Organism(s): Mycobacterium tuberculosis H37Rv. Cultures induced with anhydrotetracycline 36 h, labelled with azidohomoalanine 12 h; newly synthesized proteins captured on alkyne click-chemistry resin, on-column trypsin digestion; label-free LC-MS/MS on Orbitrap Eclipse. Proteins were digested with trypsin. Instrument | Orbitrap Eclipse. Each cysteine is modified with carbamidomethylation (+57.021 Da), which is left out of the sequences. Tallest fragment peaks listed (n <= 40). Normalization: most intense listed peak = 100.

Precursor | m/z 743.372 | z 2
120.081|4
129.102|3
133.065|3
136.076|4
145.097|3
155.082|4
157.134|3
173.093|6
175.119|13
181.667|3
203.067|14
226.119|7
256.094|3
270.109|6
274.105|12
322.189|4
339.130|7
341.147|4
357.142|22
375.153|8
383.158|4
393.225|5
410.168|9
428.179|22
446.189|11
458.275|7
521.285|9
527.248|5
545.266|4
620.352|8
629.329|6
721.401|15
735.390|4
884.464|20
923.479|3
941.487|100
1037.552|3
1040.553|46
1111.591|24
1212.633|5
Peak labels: 175.119 -> y1; 322.189 -> y2; 393.225 -> y3; 521.285 -> y4; 620.352 -> y5; 721.401 -> y6; 884.464 -> y7; 941.487 -> y8; 1040.553 -> y9; 1111.591 -> y10; 1212.633 -> y11; 203.067 -> b2; 274.105 -> b3; 375.153 -> b4; 446.189 -> b5; 923.479 -> y8-H2O; 256.094 -> b3-H2O; 357.142 -> b4-H2O; 428.179 -> b5-H2O; 527.248 -> b6-H2O; 145.097 -> int. AT-CO; 155.082 -> int. AT-H2O; 173.093 -> int. AT; 120.081 -> imm(F); 136.076 -> imm(Y)
Proposed sequence: SDATAVGYTVQAFR 99%
Modifications: none; Chemical formula: C65H100N18O22; Share of listed intensity explained: 83%; Bond coverage: 12 of 13; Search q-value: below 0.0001; Species: Mycobacterium tuberculosis; Order not fixed by the main ion series: S1-D2